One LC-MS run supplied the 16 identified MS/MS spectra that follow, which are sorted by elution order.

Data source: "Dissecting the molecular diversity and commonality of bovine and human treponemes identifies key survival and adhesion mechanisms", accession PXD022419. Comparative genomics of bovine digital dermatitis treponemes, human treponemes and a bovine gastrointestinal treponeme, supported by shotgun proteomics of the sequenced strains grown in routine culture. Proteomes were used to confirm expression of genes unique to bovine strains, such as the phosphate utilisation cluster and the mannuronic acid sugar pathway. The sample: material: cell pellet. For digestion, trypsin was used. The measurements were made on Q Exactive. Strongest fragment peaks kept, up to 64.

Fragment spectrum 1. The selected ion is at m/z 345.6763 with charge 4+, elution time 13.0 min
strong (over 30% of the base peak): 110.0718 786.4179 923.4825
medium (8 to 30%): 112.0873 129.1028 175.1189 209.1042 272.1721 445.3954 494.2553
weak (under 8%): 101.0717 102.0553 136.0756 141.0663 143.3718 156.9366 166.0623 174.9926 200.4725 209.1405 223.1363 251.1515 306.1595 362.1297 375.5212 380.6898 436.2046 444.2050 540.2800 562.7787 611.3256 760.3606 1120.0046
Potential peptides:
* SPAHVQGEENRR	90%
Marked peaks:
- 110.0718: imm. H
- 175.1189: y1
- 494.2553: y8++
- 209.1042: int. AH
- 112.0873: imm. R-NH3
- 375.5212: y9+++
- 562.7787: y9++
- 223.1363: y3++
- 436.2046: y7-NH3++
- 760.3606: y6
- 380.6898: y6++
- 102.0553: imm. E
- 101.0717: imm. Q

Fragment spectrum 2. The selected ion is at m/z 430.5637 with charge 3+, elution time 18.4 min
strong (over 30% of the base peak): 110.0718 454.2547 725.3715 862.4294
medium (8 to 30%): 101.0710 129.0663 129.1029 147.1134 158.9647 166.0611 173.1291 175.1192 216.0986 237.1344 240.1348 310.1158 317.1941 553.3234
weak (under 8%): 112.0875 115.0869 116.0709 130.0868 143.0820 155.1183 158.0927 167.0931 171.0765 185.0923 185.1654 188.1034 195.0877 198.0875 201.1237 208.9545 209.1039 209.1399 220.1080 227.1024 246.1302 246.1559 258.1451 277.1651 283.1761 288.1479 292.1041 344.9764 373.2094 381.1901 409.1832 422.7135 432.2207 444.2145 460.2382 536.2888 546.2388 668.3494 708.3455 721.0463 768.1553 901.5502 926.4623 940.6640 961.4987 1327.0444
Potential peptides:
* AGSIVHGDVHAAR	99%
Marked peaks:
- 110.0718: imm. H
- 862.4294: y8
- 725.3715: y7
- 454.2547: y4
- 317.1941: y3
- 175.1192: y1
- 553.3234: y5
- 173.1291: int. SI-CO
- 237.1344: int. VH
- 129.0663: b2
- 216.0986: b3
- 310.1158: int. HGD
- 240.1348: int. GSI-H2O
- 101.0710: a2
- 409.1832: int. VHGD
- 209.1399: int. VH-CO
- 198.0875: b3-H2O
- 668.3494: y6
- 246.1559: y2
- 277.1651: y5++
- 195.0877: int. HG
- 258.1451: int. GSI
- 143.0820: int. AA
- 188.1034: a3
- 201.1237: int. SI
- 158.0927: y1-NH3
- 961.4987: y9
- 115.0869: int. AA-CO
- 209.1039: int. HA
- 708.3455: y7-NH3
- 112.0875: imm. R-NH3
- 422.7135: y8-H2O++
- 167.0931: int. HG-CO

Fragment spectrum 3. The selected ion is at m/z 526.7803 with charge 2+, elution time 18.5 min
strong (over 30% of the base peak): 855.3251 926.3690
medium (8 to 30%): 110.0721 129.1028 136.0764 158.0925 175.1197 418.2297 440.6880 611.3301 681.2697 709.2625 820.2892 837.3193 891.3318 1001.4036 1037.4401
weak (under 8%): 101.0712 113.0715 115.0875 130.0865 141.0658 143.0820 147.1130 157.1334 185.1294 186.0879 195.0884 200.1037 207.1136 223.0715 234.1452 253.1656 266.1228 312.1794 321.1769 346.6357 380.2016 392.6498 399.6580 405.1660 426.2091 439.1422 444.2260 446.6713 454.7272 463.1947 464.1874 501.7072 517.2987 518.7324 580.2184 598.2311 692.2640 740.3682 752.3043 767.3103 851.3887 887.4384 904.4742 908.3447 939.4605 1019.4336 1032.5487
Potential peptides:
* IAQEGLEHR	90%
Marked peaks:
- 110.0721: imm. H
- 158.0925: y1-NH3
- 175.1197: y1
- 611.3301: y5
- 312.1794: y2
- 740.3682: y6
- 101.0712: imm. Q
- 157.1334: a2
- 939.4605: y8
- 426.2091: y7-NH3++
- 185.1294: b2

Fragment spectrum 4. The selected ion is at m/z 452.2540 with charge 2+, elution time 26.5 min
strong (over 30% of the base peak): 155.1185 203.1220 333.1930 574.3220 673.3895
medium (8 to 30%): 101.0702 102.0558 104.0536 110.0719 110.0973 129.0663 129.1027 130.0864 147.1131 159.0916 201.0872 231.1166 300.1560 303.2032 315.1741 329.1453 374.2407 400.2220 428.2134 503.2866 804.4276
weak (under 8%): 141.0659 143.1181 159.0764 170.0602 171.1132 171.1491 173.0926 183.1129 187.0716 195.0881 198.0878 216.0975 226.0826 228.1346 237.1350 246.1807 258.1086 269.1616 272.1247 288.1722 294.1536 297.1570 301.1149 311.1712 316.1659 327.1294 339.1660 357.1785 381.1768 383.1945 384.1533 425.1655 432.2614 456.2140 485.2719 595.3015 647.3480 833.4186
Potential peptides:
* VMVAEAGVK	99%
Marked peaks:
- 203.1220: a2
- 673.3895: y7
- 574.3220: y6
- 147.1131: y1
- 374.2407: y4
- 129.1027: y1-H2O
- 231.1166: b2
- 130.0864: y1-NH3
- 102.0558: imm. E
- 303.2032: y3
- 104.0536: imm. M
- 804.4276: y8
- 329.1453: int. AEAG
- 503.2866: y5
- 201.0872: int. AE
- 300.1560: int. VAE
- 171.1132: int. VA
- 246.1807: y2
- 272.1247: int. AEA
- 143.1181: int. VA-CO
- 228.1346: int. AGV
- 173.0926: int. AE-CO
- 357.1785: int. EAGV
- 485.2719: y5-H2O
Likely co-fragmented peptide: AGENTVWK (2+), giving b2 129.0663, b3 258.1086, y2 333.1930, y3 432.2614, y5 647.3480, y7 833.4186

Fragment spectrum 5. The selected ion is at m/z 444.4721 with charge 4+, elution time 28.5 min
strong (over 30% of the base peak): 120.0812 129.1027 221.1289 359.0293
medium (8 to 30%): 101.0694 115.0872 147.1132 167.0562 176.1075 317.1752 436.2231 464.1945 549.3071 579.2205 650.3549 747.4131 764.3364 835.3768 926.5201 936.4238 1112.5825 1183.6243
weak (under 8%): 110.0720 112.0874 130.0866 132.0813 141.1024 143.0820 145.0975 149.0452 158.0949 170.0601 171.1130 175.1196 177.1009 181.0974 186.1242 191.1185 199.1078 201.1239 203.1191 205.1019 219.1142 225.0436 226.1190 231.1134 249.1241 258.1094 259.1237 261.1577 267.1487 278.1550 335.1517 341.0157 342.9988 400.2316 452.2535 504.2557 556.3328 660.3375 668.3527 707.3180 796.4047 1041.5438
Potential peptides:
* KGEVLGKDEDEAWGNK	90%
Marked peaks:
- 129.1027: y1-H2O
- 147.1132: y1
- 130.0866: y1-NH3
- 186.1242: b2
- 199.1078: b4-NH3++
- 504.2557: y4
- 261.1577: y2
Likely co-fragmented peptide: FAADLQERPAGR (3+), giving y1 175.1196, b2 219.1142, y4 400.2316, y5 556.3328, y8 926.5201, y9 1041.5438, y10 1112.5825, y11 1183.6243

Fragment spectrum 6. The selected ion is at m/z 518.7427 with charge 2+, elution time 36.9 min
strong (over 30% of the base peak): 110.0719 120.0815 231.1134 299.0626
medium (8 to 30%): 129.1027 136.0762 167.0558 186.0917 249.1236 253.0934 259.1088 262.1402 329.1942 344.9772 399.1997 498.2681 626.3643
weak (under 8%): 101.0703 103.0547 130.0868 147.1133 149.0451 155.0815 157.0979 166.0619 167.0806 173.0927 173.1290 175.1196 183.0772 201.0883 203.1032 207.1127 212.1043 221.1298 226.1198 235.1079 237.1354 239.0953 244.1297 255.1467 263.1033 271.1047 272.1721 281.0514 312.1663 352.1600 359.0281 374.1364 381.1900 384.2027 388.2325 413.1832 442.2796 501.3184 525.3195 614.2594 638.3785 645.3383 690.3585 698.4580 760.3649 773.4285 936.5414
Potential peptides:
* EFDFVHDK	99%
Marked peaks:
- 120.0815: imm. F
- 110.0719: imm. H
- 399.1997: y3
- 253.0934: int. HD
- 249.1236: a2
- 262.1402: y2
- 129.1027: y1-H2O
- 259.1088: b2-H2O
- 498.2681: y4
- 237.1354: int. VH
- 760.3649: y6
- 147.1133: y1
- 645.3383: y5
- 130.0868: y1-NH3
- 374.1364: b3-H2O
- 263.1033: int. FD
- 381.1900: y3-H2O
- 384.2027: int. FVH
- 352.1600: int. VHD
- 244.1297: y2-H2O
Likely co-fragmented peptide: YAPSPTGLQHIGGVR (3+), giving y1 175.1196, b2 235.1079, y4 388.2325, y5 501.3184, y6 638.3785, y9 936.5414

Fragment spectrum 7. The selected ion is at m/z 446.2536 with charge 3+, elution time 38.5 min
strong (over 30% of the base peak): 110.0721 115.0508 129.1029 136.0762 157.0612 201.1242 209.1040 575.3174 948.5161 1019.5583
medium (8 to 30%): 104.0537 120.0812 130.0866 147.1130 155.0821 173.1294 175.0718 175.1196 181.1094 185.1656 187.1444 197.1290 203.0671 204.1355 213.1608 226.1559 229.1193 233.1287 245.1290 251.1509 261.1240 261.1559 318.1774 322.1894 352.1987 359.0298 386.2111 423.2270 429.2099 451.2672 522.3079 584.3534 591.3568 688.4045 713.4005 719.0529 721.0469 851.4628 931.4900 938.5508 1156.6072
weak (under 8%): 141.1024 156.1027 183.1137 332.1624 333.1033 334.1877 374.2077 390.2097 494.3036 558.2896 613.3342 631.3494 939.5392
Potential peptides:
* MPGLPKEPQALR	90%
Marked peaks:
- 584.3534: y5
- 938.5508: y8
- 104.0537: imm. M
- 175.1196: y1
- 713.4005: y6
Likely co-fragmented peptide: SDIVTLHAPYIKENGK (4+), giving y1 147.1130, b2 203.0671, y2 204.1355, y3 318.1774, y5 575.3174, y7 851.4628, y8 948.5161, y9 1019.5583, y10 1156.6072

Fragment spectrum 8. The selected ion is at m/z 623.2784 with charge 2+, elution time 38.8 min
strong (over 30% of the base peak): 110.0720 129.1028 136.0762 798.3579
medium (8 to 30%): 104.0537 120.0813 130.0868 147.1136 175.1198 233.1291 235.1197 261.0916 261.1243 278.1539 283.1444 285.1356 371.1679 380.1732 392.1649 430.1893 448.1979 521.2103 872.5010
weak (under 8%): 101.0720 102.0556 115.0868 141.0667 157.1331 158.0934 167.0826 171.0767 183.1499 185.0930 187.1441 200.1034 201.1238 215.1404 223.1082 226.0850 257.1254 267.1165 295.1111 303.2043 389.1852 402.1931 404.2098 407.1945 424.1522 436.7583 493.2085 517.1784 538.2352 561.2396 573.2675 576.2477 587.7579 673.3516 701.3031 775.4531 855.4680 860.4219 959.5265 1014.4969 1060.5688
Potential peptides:
* YFHPYMEMK	99%
Marked peaks:
- 110.0720: imm. H
- 136.0762: imm. Y
- 798.3579: y6
- 129.1028: y1-H2O
- 261.1243: y2-NH3
- 120.0813: imm. F
- 130.0868: y1-NH3
- 147.1136: y1
- 521.2103: y4-NH3
- 448.1979: b3
- 278.1539: y2
- 430.1893: b3-H2O
- 104.0537: imm. M
- 285.1356: int. FH
- 261.0916: int. ME
- 235.1197: int. HP
- 283.1444: a2
- 392.1649: int. PYM
- 389.1852: y3-H2O
- 102.0556: imm. E
- 538.2352: y4
- 407.1945: y3
- 424.1522: int. YME
- 295.1111: int. YM
- 701.3031: y5
- 267.1165: int. YM-CO

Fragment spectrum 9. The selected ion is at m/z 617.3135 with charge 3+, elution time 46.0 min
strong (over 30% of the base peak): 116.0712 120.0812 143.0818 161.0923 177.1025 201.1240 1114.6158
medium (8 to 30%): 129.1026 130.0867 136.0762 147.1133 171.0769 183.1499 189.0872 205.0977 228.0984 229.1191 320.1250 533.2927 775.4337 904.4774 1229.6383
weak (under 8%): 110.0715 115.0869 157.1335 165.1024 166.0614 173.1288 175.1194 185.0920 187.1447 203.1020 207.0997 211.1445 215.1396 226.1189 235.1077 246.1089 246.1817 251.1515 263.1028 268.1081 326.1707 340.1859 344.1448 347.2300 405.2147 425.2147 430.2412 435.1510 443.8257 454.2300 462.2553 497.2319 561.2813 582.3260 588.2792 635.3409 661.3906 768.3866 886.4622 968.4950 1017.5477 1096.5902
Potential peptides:
* STGFDIDPIENKADTVK	99%
Marked peaks:
- 1114.6158: y10
- 120.0812: imm. F
- 161.0923: a2
- 201.1240: int. TV
- 177.1025: int. GF-CO
- 320.1250: int. GFD
- 129.1026: y1-H2O
- 904.4774: y8
- 171.0769: b2-H2O
- 183.1499: int. PI-CO
- 205.0977: int. GF
- 189.0872: b2
- 147.1133: y1
- 1229.6383: y11
- 228.0984: b3-H2O
- 130.0867: y1-NH3
- 775.4337: y7
- 229.1191: int. DI
- 533.2927: y5
- 347.2300: y3
- 344.1448: int. DID
- 211.1445: int. PI
- 263.1028: int. FD
- 1096.5902: y10-H2O
- 340.1859: int. PIE
- 173.1288: int. TV-CO
- 246.1817: y2
- 886.4622: y8-H2O
- 462.2553: y4
- 454.2300: int. PIEN
- 235.1077: int. FD-CO
- 661.3906: y6
- 582.3260: int. PIENK
- 246.1089: b3
- 326.1707: int. IDP

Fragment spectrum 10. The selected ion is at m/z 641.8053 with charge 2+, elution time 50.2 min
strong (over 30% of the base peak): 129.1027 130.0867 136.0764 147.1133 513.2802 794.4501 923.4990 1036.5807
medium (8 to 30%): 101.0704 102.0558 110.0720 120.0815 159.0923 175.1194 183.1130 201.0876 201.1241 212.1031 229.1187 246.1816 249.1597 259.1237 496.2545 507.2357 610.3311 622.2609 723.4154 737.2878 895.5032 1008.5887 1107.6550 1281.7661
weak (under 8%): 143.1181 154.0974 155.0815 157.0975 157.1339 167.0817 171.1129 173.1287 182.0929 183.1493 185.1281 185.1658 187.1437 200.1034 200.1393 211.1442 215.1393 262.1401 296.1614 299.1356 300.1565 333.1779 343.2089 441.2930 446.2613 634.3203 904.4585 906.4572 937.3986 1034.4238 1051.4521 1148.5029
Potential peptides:
* LDADYAGMLADK	99%
Marked peaks:
- 147.1133: y1
- 129.1027: y1-H2O
- 136.0764: imm. Y
- 130.0867: y1-NH3
- 229.1187: b2
- 201.1241: a2
- 634.3203: y6
- 262.1401: y2
- 333.1779: y3
- 300.1565: b3
- 446.2613: y4
Likely co-fragmented peptide: QAIADSWPNSIDDTC(cam)AR (3+), giving y1 175.1194, b2 200.1034, y4 507.2357, y5 622.2609, y6 737.2878, y9 1051.4521, y10 1148.5029

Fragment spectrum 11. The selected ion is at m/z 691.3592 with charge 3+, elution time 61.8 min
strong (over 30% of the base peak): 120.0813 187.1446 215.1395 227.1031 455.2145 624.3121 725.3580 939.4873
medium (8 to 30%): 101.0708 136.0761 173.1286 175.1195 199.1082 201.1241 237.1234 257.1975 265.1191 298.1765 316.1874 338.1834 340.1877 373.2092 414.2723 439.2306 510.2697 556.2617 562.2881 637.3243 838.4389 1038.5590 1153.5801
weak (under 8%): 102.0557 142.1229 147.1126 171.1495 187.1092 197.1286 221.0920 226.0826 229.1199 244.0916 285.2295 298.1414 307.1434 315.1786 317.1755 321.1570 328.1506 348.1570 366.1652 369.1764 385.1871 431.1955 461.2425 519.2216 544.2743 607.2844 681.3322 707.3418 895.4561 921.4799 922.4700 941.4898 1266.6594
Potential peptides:
* TLTYTPELDVTLTNATYR	99%
Marked peaks:
- 187.1446: a2
- 725.3580: y6
- 455.2145: int. PELD
- 215.1395: b2
- 227.1031: int. PE
- 939.4873: y8
- 624.3121: y5
- 838.4389: y7
- 201.1241: int. VT
- 136.0761: imm. Y
- 237.1234: int. TY-CO
- 175.1195: y1
- 199.1082: int. TP
- 173.1286: int. VT-CO
- 265.1191: int. TY
- 298.1765: b3-H2O
- 340.1877: int. PEL
- 1038.5590: y9
- 510.2697: y4
- 1153.5801: y10
- 439.2306: y3
- 338.1834: y2
- 316.1874: b3
- 562.2881: b5-H2O
- 321.1570: y2-NH3
- 102.0557: imm. E
- 461.2425: b4-H2O
- 348.1570: int. TYT-H2O
- 1266.6594: y11
- 707.3418: y6-H2O
- 922.4700: y8-NH3
- 229.1199: int. LD
- 607.2844: y5-NH3
- 366.1652: int. TYT
- 197.1286: b2-H2O
- 328.1506: int. TPE
- 921.4799: y8-H2O

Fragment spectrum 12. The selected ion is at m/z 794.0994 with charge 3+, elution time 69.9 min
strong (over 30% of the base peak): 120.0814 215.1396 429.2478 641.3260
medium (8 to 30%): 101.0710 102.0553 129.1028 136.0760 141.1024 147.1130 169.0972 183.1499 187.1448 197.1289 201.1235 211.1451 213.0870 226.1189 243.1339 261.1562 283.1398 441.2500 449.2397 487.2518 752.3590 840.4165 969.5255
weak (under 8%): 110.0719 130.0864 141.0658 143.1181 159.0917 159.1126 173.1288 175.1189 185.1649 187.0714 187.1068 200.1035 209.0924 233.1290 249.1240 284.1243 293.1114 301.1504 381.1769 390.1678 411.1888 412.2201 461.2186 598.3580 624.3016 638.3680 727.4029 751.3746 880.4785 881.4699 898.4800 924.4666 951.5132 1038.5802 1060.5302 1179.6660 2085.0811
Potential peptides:
* EIEGIDKLAPLFTIAQPDPANK	90%
Marked peaks:
- 429.2478: y4
- 120.0814: imm. F
- 641.3260: y6
- 215.1396: a2
- 129.1028: y1-H2O
- 840.4165: y8
- 752.3590: y7-NH3
- 261.1562: y2
- 211.1451: int. PL
- 969.5255: b9
- 183.1499: int. PL-CO
- 147.1130: y1
- 101.0710: imm. Q
- 226.1189: int. QP
- 102.0553: a1
- 283.1398: int. PAN
- 243.1339: b2
- 141.1024: int. AP-CO
- 213.0870: int. PD
- 169.0972: int. AP
- 200.1035: int. AQ
- 951.5132: b9-H2O
- 249.1240: int. FT
- 130.0864: y1-NH3
- 1179.6660: b11
- 187.0714: int. EG
- 284.1243: int. DPA
- 880.4785: b8-H2O
- 412.2201: y4-NH3
- 751.3746: y7-H2O
- 881.4699: b8-NH3
- 381.1769: int. PDPA
- 411.1888: b4-H2O
- 624.3016: y6-NH3

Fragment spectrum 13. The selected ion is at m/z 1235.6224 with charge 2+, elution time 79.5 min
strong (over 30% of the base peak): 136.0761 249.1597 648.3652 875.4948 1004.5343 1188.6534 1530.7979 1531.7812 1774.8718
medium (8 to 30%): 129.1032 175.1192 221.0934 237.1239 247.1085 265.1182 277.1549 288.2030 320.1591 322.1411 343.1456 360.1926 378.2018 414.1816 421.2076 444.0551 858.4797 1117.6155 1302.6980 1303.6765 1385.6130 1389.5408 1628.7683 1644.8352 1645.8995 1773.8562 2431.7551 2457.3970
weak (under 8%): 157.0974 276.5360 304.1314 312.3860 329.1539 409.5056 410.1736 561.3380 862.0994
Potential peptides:
* LYTYGVENPMNAIENLSATTLR	99%
Marked peaks:
- 1530.7979: y14
- 136.0761: imm. Y
- 1004.5343: y9
- 648.3652: y6
- 875.4948: y8
- 249.1597: a2
- 1188.6534: y11
- 1774.8718: y16 M+1
- 265.1182: int. YT
- 175.1192: y1
- 322.1411: int. TYG
- 360.1926: b3-H2O
- 1644.8352: y15
- 237.1239: int. YT-CO
- 1117.6155: y10
- 1302.6980: y12
- 414.1816: int. PMNA
- 1773.8562: y16
- 277.1549: b2
- 421.2076: int. TYGV
- 378.2018: b3
- 247.1085: int. YT-H2O
- 320.1591: int. YGV
- 221.0934: int. YG
- 129.1032: int. GV-CO
- 858.4797: y8-NH3
- 288.2030: y2
- 343.1456: int. NPM
- 561.3380: y5
- 304.1314: int. TYG-H2O
- 157.0974: int. GV

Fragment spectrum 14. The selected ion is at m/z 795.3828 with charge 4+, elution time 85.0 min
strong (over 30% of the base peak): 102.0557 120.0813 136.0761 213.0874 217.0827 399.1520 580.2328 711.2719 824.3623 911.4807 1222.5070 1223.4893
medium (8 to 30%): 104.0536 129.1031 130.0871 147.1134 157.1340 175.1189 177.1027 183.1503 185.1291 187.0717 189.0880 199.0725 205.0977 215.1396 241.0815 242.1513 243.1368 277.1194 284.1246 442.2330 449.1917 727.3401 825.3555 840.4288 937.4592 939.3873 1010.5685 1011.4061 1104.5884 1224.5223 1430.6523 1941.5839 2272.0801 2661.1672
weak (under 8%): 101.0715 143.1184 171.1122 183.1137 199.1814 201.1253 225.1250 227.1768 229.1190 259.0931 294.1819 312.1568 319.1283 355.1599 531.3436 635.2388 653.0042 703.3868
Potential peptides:
* LAEQLGLDAVIISEEGFGNPDADLMMNC(cam)R	90%
Marked peaks:
- 120.0813: imm. F
- 711.2719: y5
- 580.2328: y4
- 824.3623: y6
- 1222.5070: y10
- 213.0874: int. PD
- 911.4807: b9
- 102.0557: imm. E
- 399.1520: int. PDAD
- 217.0827: int. SE
- 449.1917: y3
- 185.1291: b2
- 939.3873: y7
- 104.0536: imm. M
- 284.1246: int. PDA
- 1010.5685: b10
- 175.1189: y1
- 157.1340: a2
- 187.0717: int. DA
- 177.1027: int. GF-CO
- 242.1513: int. QL
- 205.0977: int. GF
- 189.0880: int. SE-CO
- 442.2330: b4
- 241.0815: int. EE-H2O
- 199.0725: int. SE-H2O
- 199.1814: int. II-CO
- 227.1768: int. II
- 183.1137: int. IS-H2O
- 101.0715: imm. Q
- 171.1122: int. LG
- 259.0931: int. EE
- 229.1190: int. LD
- 143.1184: int. LG-CO
- 201.1253: int. IS

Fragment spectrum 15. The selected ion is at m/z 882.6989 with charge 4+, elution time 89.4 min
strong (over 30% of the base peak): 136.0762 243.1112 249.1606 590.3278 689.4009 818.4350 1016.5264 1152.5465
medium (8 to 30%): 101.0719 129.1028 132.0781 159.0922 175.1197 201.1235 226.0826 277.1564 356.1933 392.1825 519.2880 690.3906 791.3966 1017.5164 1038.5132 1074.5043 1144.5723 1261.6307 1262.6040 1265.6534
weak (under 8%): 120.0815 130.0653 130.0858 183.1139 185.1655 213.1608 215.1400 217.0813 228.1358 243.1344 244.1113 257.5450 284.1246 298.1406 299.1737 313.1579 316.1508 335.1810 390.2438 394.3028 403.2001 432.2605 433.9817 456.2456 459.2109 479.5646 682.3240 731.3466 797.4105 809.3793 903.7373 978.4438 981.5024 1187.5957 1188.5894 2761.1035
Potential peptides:
* YLDTLEQNPGEVKGDLYDLVLNGYEVASGSIR	90%
Marked peaks:
- 136.0762: imm. Y
- 243.1112: int. QN
- 249.1606: a2
- 590.3278: y6
- 1152.5465: y11
- 818.4350: y8
- 689.4009: y7
- 519.2880: y5
- 175.1197: y1
- 1074.5043: b9
- 1038.5132: y10
- 392.1825: b3
- 201.1235: int. SI
- 101.0719: imm. Q
- 1265.6534: y12
- 277.1564: b2
- 243.1344: int. LE
- 1188.5894: b21++
- 432.2605: y4
- 228.1358: int. LN
- 981.5024: y9
- 217.0813: int. DT
- 215.1400: int. TL
- 183.1139: int. SI-H2O
- 459.2109: int. DTLE
- 213.1608: int. LV
- 284.1246: int. PGE
- 185.1655: int. LV-CO

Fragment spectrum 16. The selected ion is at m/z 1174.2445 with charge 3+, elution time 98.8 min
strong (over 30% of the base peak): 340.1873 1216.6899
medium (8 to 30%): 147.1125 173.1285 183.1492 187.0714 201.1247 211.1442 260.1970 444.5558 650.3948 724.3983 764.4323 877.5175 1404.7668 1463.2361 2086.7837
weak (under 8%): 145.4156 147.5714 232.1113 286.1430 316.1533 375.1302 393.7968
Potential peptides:
* SIDADC(cam)LAC(cam)VDALIDAANDLGMPLEINGYGLIK	90%
Marked peaks:
- 1216.6899: y11
- 340.1873: int. PLE
- 764.4323: y7
- 877.5175: y8
- 183.1492: int. PL-CO
- 1404.7668: y13
- 187.0714: int. DA
- 650.3948: y6
- 201.1247: b2
- 211.1442: int. PL
- 260.1970: y2
- 173.1285: a2
- 147.1125: y1
- 286.1430: int. VDA
- 316.1533: b3